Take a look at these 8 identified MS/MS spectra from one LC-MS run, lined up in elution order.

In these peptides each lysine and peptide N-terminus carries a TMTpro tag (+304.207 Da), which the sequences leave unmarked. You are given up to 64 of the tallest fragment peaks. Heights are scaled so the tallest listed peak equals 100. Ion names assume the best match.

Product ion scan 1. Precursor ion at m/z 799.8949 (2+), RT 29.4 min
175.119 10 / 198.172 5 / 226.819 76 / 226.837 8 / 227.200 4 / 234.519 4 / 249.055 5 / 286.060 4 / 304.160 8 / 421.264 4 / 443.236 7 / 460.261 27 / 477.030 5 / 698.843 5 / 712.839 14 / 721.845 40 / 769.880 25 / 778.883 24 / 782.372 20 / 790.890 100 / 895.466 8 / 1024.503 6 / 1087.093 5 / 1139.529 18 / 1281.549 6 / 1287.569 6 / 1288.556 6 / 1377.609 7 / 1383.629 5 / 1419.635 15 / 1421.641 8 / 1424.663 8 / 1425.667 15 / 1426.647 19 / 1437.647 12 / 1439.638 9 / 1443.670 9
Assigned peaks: 175.119 is y1 +R, 304.160 is y2 +E, 460.261 is y3 +R, 895.466 is b7, 1024.503 is b8 +E, 1139.529 is b9 +D, 1424.663 is b11 +RE, 712.839 is b11(2+), 443.236 is y3-17, 790.890 is p-18(2+)
Rank 1: GGSGNFAEDRER (0.90)
Explained intensity: 37%
Precursor neutral mass: 1597.775 Da

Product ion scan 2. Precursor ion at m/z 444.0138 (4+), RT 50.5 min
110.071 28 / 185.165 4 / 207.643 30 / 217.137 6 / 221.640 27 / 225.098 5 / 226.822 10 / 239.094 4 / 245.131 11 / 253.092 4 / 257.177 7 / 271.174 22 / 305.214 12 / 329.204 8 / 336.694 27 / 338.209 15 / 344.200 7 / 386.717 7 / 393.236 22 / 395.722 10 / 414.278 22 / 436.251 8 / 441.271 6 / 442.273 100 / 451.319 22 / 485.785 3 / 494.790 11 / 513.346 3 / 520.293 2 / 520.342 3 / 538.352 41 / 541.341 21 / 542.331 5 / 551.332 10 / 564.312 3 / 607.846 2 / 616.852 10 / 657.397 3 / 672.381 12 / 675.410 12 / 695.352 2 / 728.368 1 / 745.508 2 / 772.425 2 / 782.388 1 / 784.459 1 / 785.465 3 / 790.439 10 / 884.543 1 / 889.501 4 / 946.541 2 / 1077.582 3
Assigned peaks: 451.319 is y1 +K, 538.352 is y2 +S, 675.410 is y3 +H, 338.209 is y3(2+), 790.439 is y4 +D, 395.722 is y4(2+), 889.501 is y5 +V, 494.790 is y6(2+) +V, 551.332 is y7(2+) +L, 616.852 is y8(2+) +M, 442.273 is b1 +H, 221.640 is b1(2+), 541.341 is b2 +V, 271.174 is b2(2+), 672.381 is b3 +M, 336.694 is b3(2+), 785.465 is b4 +L, 393.236 is b4(2+), 520.342 is y2-18, 657.397 is y3-18, 329.204 is y3-18(2+), 772.425 is y4-18, 386.717 is y4-18(2+), 436.251 is y5-18(2+), 485.785 is y6-18(2+), 542.331 is y7-18(2+), 607.846 is y8-18(2+), 414.278 is a1, 513.346 is a2, 217.137 is int ML-28, 225.098 is int HS, 245.131 is int ML, 253.092 is int DH, 344.200 is int VML, 110.071 is immonium H, 305.214 is tag ion
Rank 1: HVMLVVDHSK (0.99)
Explained intensity: 87%
Precursor neutral mass: 1772.026 Da

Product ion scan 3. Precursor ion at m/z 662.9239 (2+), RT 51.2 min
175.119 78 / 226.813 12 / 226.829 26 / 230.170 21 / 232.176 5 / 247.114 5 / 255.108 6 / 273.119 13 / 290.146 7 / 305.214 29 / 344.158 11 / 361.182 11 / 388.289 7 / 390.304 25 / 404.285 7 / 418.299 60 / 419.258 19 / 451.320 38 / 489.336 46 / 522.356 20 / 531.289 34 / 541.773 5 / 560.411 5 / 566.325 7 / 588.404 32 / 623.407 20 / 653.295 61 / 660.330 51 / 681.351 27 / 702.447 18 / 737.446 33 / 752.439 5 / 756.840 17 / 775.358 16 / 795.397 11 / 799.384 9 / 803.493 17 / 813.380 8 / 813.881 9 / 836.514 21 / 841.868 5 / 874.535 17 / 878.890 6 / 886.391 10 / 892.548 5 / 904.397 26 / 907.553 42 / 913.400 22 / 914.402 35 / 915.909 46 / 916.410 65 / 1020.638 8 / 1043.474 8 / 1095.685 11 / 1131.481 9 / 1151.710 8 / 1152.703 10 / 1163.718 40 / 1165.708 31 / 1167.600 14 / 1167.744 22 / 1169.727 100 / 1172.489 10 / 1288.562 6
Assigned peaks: 451.320 is y1 +K, 522.356 is y2 +A, 623.407 is y3 +T, 737.446 is y4 +N, 836.514 is y5 +V, 907.553 is y6 +A, 418.299 is b1 +I, 489.336 is b2 +A, 588.404 is b3 +V, 702.447 is b4 +N, 803.493 is b5 +T, 874.535 is b6 +A, 390.304 is a1, 560.411 is a3, 305.214 is tag ion
Rank 1: IAVNTAK (0.99)
Explained intensity: 30%
Precursor neutral mass: 1323.833 Da
Probably mixed in: NFDNMREDEGLADR, 3+, precursor 662.65. Ions: 175.119 is y1, 290.146 is y2, 361.182 is y3, 531.289 is y5, 566.325 is b2, 660.330 is y6, 681.351 is b3, 775.358 is y7, 795.397 is b4, 904.397 is y8

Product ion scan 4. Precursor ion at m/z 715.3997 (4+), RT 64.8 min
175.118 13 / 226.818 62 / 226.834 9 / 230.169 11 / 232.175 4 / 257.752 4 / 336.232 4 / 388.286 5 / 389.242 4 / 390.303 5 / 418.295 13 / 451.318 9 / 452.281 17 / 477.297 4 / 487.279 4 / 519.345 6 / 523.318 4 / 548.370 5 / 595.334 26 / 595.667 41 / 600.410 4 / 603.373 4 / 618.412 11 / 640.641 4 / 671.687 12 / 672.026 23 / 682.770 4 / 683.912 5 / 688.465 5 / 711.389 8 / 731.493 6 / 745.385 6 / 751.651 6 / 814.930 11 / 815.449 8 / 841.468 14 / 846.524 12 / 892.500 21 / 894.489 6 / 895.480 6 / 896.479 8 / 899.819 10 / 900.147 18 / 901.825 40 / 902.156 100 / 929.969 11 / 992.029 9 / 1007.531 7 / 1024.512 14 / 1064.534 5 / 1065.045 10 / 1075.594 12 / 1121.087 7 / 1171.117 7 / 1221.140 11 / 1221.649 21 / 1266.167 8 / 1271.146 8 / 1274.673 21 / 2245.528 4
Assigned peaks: 175.118 is y1 +R, 1024.512 is y9, 892.500 is y13(2+), 595.334 is y13(3+), 671.687 is y15(3+) +ND, 1064.534 is y16(2+) +D, 1121.087 is y17(2+) +L, 1221.140 is y19(2+) +TV, 418.295 is b1 +I, 519.345 is b2 +T, 618.412 is b3 +V, 731.493 is b4 +L, 846.524 is b5 +D, 1075.594 is b7 +ND, 895.480 is b19(3+), 600.410 is b3-18, 390.303 is a1, 595.667 is y13(3+) M+1, 672.026 is y15(3+) M+1, 1221.649 is y19(2+) M+1
Rank 1: ITVLDNDGNRKPISNGAFYR (0.90)
Explained intensity: 35%
Precursor neutral mass: 2857.570 Da

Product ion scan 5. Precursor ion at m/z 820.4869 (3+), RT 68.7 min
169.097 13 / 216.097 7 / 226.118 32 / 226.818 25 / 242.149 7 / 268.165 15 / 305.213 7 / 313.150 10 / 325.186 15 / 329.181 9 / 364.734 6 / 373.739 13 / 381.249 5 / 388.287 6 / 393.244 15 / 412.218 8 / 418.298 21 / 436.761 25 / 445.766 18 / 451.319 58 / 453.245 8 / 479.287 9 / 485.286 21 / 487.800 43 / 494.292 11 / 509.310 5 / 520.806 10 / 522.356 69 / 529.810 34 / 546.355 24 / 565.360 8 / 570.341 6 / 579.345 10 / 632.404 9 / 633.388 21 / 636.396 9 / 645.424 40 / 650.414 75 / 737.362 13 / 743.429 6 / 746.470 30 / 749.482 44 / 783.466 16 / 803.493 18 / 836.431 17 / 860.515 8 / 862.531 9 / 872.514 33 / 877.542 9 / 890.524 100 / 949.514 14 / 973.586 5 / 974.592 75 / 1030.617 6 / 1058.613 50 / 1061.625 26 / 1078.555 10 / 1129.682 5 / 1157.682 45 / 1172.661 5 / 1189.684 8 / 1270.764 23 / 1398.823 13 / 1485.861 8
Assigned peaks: 451.319 is y1 +K, 522.356 is y2 +A, 650.414 is y3 +Q, 749.482 is y4 +V, 877.542 is y5 +Q, 974.592 is y6 +P, 487.800 is y6(2+), 1061.625 is y7 +S, 1189.684 is y8 +Q, 418.298 is b1 +I, 546.355 is b2 +Q, 645.424 is b3 +V, 746.470 is b4 +T, 803.493 is b5 +G, 890.524 is b6 +S, 1058.613 is b8 +PA, 1157.682 is b9 +V, 1270.764 is b10 +L, 1398.823 is b11 +Q, 1485.861 is b12 +S, 632.404 is y3-18, 633.388 is y3-17, 860.515 is y5-17, 479.287 is y6-17(2+), 1172.661 is y8-17, 872.514 is b6-18, 862.531 is a6, 1030.617 is a8, 1129.682 is a9, 169.097 is int PA, 216.097 is int QS, 226.118 is int PQ, 242.149 is int LQ, 268.165 is int PAV, 313.150 is int QSP, 325.186 is int PQV, 329.181 is int QVT, 381.249 is int PAVL, 412.218 is int SPQV, 453.245 is int PQVQ, 509.310 is int PAVLQ, 305.213 is tag ion
Rank 1: IQVTGSPAVLQSPQVQAK (0.99)
Explained intensity: 77%
Precursor neutral mass: 2458.439 Da
Probably mixed in: ESTDVLEEQDQVFANK, 3+, precursor 820.76. Ions: 565.360 is y2, 636.396 is y3, 737.362 is b4, 783.466 is y4, 836.431 is b5, 949.514 is b6, 1078.555 is b7

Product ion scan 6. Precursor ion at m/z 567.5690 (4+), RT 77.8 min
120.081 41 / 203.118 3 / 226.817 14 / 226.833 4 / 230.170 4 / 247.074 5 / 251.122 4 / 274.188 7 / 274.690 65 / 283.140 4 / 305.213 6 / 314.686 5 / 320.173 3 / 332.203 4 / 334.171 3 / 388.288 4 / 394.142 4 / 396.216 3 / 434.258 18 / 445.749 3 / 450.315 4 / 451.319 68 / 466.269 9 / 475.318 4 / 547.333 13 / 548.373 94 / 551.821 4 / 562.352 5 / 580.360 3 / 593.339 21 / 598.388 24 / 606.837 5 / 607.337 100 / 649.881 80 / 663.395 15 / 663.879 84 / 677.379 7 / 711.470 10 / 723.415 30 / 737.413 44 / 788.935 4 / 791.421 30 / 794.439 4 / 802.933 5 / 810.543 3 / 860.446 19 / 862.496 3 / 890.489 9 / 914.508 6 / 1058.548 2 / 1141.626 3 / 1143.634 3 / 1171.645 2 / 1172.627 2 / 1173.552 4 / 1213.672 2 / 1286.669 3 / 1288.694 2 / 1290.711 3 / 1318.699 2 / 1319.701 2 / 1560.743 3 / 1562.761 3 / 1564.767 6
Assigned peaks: 451.319 is y1 +K, 548.373 is y2 +P, 274.690 is y2(2+), 663.395 is y3 +D, 332.203 is y3(2+), 794.439 is y4 +M, 434.258 is b1 +E, 466.269 is b5(2+), 1213.672 is b8 +PGQ, 607.337 is b8(2+), 663.879 is b9(2+) +L, 737.413 is b10(2+) +F, 802.933 is b11(2+) +M, 860.446 is b12(2+) +D, 1319.701 is y9-17, 914.508 is b5-17, 247.074 is int MD, 283.140 is int PGQ, 394.142 is int FMD, 120.081 is immonium F, 305.213 is tag ion
Rank 1: EIPMRPGQLFMDPK (0.99)
Explained intensity: 63%
Precursor neutral mass: 2266.247 Da

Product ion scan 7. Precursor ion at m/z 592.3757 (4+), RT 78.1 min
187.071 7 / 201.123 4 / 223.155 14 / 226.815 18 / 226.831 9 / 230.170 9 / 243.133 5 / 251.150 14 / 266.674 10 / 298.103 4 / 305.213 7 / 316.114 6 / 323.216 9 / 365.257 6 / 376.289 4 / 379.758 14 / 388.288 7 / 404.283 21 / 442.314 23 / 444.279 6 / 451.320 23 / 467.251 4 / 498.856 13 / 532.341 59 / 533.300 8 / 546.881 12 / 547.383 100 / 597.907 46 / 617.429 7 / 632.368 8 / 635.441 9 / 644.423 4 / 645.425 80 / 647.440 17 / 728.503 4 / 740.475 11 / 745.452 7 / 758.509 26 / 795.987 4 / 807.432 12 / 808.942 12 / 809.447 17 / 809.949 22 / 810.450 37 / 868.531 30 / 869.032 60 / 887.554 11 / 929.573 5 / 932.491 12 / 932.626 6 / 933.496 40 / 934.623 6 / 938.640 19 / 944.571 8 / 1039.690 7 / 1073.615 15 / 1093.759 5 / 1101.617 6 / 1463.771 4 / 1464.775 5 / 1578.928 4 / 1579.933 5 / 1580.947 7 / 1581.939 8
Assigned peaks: 451.320 is y1 +K, 442.314 is y2(2+) +K, 498.856 is y3(2+) +L, 1093.759 is y4 +P, 547.383 is y4(2+), 365.257 is y4(3+), 597.907 is y5(2+) +T, 647.440 is y6(2+) +V, 740.475 is y8(2+) +GE, 404.283 is b1 +V, 532.341 is b2 +Q, 645.425 is b3 +L, 758.509 is b4 +L, 887.554 is b5 +E, 944.571 is b6 +G, 1073.615 is b7 +E, 795.987 is y9-18(2+), 376.289 is a1, 617.429 is a3, 187.071 is int EG, 201.123 is int VT, 243.133 is int LE, 298.103 is int EGE-18, 316.114 is int EGE, 305.213 is tag ion
Rank 1: VQLLEGEVTPLKK (0.99)
Explained intensity: 51%
Precursor neutral mass: 2365.474 Da

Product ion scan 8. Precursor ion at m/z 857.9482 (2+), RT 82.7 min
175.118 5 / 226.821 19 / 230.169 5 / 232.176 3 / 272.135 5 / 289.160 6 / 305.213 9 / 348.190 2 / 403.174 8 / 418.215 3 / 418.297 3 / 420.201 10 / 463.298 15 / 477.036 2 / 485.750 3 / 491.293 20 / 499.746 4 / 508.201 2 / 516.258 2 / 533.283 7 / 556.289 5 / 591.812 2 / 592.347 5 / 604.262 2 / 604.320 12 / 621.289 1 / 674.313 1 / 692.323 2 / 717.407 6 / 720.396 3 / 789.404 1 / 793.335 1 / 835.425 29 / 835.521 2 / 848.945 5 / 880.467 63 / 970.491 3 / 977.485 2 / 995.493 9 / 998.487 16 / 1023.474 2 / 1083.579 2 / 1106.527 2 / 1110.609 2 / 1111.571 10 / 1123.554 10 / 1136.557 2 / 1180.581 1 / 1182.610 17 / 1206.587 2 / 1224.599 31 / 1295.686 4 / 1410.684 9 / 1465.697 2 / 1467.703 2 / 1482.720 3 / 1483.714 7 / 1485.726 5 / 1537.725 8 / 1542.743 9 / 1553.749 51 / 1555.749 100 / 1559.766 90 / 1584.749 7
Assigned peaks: 175.118 is y1 +R, 289.160 is y3 +GG, 420.201 is y4 +M, 533.283 is y5 +I, 604.320 is y6 +A, 717.407 is y7 +I, 880.467 is y8 +Y, 995.493 is y9 +D, 1123.554 is y10 +Q, 1224.599 is y11 +T, 491.293 is b1 +W, 720.396 is b3 +TQ, 835.425 is b4 +D, 998.487 is b5 +Y, 1111.571 is b6 +I, 1182.610 is b7 +A, 1295.686 is b8 +I, 272.135 is y3-17, 403.174 is y4-17, 516.258 is y5-17, 977.485 is y9-18, 1106.527 is y10-17, 1206.587 is y11-18, 463.298 is a1, 970.491 is a5, 1083.579 is a6, 848.945 is p-18(2+), 348.190 is int YIA, 508.201 is int TQDY, 305.213 is tag ion
Rank 1: WTQDYIAIMGGR (0.99)
Explained intensity: 46%
Precursor neutral mass: 1713.882 Da

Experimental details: Cleaved with trypsin. Instrument of acquisition: Orbitrap Fusion Lumos.